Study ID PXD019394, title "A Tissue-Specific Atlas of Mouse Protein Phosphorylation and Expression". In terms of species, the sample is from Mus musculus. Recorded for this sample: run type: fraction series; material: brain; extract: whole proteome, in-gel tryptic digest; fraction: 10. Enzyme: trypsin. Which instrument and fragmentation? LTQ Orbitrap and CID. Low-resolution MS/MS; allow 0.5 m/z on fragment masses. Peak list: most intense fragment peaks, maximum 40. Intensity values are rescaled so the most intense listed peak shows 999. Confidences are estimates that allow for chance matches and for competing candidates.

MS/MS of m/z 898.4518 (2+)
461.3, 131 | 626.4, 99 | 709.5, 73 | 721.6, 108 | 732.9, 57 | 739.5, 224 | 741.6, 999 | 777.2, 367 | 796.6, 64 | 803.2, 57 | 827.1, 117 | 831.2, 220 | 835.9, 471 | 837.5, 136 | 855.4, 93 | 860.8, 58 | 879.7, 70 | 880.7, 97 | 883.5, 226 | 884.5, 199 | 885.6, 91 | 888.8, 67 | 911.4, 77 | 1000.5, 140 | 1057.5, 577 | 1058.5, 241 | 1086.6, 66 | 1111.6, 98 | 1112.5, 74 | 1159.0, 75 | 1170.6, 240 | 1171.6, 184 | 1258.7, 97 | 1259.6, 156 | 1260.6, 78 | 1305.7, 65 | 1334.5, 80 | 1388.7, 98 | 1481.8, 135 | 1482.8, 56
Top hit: GWAPTLIGYSMQGLC(+71.04)K
Conf.: unlikely, 35%
Not ruled out: other (likely, 65%)
Precursor neutral mass: 1794.889 Da
Marked peaks:
y13++ 741.6
y9 1057.5
y14++ 777.2
y9 iso1 1058.5
y10 1170.6
b7 739.5
y10 iso1 1171.6
y8 1000.5
y7 837.5
y13 1481.8
b7-H2O 721.6
b6 626.4
b12 1305.7
b8 796.6
y13 iso1 1482.8